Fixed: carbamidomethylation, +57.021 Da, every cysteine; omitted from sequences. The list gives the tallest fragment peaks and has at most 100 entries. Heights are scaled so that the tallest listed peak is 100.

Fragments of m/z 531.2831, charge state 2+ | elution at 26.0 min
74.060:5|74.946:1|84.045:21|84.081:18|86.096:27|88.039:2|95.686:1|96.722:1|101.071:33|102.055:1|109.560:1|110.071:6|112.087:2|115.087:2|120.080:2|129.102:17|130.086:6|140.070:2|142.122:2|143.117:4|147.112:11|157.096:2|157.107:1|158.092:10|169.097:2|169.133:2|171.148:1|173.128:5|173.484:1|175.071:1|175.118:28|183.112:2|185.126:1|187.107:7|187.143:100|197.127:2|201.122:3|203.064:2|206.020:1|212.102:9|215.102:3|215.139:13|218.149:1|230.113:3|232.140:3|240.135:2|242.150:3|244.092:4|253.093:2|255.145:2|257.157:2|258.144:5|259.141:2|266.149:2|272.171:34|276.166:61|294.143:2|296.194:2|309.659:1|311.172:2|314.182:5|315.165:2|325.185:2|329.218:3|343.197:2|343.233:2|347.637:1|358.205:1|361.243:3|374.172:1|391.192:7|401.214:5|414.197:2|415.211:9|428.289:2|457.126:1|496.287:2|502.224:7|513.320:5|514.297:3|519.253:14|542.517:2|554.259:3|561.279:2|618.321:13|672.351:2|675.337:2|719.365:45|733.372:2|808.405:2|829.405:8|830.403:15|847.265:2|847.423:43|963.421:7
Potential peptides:
1) TLQTVQDTR, probability 99%
Modified residues: none
Precursor mass error: +0.3 ppm
Explained intensity: 68%
Bond coverage: 7 of 8
From protein: Methyltransferase FkbM domain-containing protein (MEDL_57138, A0A8S3URS7)
Neutral mass: 1060.552 Da
Ions assigned: 187.143 -> a_2; 276.166 -> y_2; 719.365 -> y_6; 847.423 -> y_7; 101.071 -> imm Q; 175.118 -> y_1; 86.096 -> imm L/I; 84.045 -> imm Q-NH3; 830.403 -> y_7-NH3; 519.253 -> y_4; 618.321 -> y_5; 215.139 -> b_2; 158.092 -> y_1-NH3; 415.211 -> y_7-H2O(2+); 212.102 -> int QT-H2O; 502.224 -> y_4-NH3; 391.192 -> y_3; 74.060 -> a_1; 173.128 -> int TV-CO; 244.092 -> int QD; 201.122 -> int TV; 242.150 -> int LQ; 230.113 -> int QT; 343.197 -> b_3; 112.087 -> imm R-NH3; 88.039 -> imm D; 259.141 -> y_2-NH3; 197.127 -> b_2-H2O; 325.185 -> b_3-H2O; 183.112 -> int TV-H2O; 309.659 -> y_5(2+); 157.107 -> y_1-H2O

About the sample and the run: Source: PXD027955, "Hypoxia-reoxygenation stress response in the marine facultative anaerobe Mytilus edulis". This one is from Mytilus edulis. Sample conditions: material: digestive gland mitochondria; extract: phosphoprotein enrichment; treatment: hypoxia-reoxygenation (10 min anoxia, 15 min reoxygenation). Proteolysis was carried out with trypsin. The data come from Q Exactive.